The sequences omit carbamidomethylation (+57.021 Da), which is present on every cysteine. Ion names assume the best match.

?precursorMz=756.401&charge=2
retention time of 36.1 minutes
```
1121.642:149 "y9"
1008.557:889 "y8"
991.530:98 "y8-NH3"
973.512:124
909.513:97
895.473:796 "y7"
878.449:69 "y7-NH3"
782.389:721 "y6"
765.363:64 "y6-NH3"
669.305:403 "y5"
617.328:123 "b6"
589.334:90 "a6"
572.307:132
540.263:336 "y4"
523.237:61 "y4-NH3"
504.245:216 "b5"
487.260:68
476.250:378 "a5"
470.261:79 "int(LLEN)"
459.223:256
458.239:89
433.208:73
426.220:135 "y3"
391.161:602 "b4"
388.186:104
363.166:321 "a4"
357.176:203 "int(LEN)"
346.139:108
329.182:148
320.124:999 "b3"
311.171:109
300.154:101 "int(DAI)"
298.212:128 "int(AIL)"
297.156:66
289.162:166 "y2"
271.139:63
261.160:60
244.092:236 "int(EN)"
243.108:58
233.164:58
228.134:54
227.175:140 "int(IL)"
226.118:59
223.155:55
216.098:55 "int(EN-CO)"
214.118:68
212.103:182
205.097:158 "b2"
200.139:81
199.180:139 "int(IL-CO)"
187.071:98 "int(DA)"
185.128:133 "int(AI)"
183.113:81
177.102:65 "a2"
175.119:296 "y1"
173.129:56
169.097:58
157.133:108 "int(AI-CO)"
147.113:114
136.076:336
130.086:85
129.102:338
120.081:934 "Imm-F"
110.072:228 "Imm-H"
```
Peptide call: FGDAILLLENHNR
Probability: 0.99
Chemical formula: C67H106N20O20; Calculated monoisotopic mass: 1510.7892 Da; Cleavages seen: 11 of 12; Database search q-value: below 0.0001; Source protein: T-protein (tyrA, B6EGC4); Taxon: Aliivibrio salmonicida; Stretches of unproven order: F1-G2

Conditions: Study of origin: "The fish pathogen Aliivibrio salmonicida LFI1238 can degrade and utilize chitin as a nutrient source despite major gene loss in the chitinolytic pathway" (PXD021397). The origin of the sample is Aliivibrio salmonicida LFI1238. Sample conditions: strain: LFI1238; medium: minimal medium with 1% beta-chitin as sole carbon source; time: mid-exponential phase. The sample was digested using trypsin. Precursors were fragmented using HCD; instrument: Q Exactive.